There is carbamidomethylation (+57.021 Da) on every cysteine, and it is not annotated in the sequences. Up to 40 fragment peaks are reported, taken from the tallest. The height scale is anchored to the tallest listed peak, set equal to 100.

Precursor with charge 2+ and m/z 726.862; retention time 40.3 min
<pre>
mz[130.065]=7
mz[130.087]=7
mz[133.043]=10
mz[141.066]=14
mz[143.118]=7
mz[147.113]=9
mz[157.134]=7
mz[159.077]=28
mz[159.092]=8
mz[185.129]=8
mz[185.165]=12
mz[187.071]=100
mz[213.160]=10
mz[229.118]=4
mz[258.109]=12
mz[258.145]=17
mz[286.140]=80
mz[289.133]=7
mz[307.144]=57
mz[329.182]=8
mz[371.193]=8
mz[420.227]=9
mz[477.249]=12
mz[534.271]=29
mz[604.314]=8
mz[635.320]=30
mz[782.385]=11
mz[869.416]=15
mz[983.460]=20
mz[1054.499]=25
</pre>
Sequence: GEVLANSFTGGICK - 99%
Mods: only the fixed ones | Elemental formula: C62H101N17O21S | Intensity explained: 89% | Backbone bonds with an ion: 12 of 13 | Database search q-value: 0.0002 | From protein: Complement component C6 (C6, A0A5F5PZ48) | Observed mass: 1451.709 Da | Order not fixed by the main ion series: G1-E2
Matched peaks: {"y1": 147.113, "y2": 307.144, "y3": 420.227, "y4": 477.249, "y5": 534.271, "y6": 635.320, "y7": 782.385, "y8": 869.416, "y9": 983.460, "y10": 1054.499, "b2": 187.071, "b3": 286.140, "y1-17": 130.087, "y2-18": 289.133, "a2": 159.077, "a3": 258.145, "int LA-28": 157.134, "int LA": 185.129, "int VL-28": 185.165, "int VL": 213.160, "int EV": 229.118, "int TGGI": 329.182, "imm(C(cam))": 133.043}

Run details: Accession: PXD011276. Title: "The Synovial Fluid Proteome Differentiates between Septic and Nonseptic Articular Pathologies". Biological source: Equus caballus. Recorded for this sample: material: synovial fluid; health: healthy; collection: post mortem, abattoir; extract: ProteoMiner low-abundance protein enrichment, on-bead tryptic digest. The peptides come from proteins digested with trypsin. The peptides were measured on Q Exactive.